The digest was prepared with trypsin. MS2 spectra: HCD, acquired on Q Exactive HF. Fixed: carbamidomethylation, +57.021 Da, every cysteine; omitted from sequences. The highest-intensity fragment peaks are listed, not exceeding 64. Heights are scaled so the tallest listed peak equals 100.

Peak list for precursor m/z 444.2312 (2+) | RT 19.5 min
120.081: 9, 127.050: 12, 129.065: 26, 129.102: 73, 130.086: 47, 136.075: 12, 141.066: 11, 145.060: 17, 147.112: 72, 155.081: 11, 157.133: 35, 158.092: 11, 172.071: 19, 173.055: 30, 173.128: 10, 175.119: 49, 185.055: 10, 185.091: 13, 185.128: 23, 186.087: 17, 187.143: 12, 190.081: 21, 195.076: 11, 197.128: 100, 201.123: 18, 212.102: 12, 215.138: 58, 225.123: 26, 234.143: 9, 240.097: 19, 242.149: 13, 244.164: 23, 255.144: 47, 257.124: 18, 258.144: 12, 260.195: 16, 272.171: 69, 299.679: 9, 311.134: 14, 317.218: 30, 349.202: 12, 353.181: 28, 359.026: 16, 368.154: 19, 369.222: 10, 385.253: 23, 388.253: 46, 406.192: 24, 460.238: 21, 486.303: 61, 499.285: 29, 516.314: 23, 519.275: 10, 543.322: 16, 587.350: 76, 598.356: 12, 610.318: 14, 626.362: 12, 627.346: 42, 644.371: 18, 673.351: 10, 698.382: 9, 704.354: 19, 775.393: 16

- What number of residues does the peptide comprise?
  A total of 8 residues.

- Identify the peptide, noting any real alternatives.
  1. DGQTTLPR, probability 0.99

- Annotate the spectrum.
  a2 at 145.06; y1-NH3 at 158.09; b2 at 173.06; y1 at 175.12; y2-NH3 at 255.14; y2 at 272.17; y6-H2O²⁺ at 349.20; y3 at 385.25; y4 at 486.30; y5 at 587.35; y6-NH3 at 698.38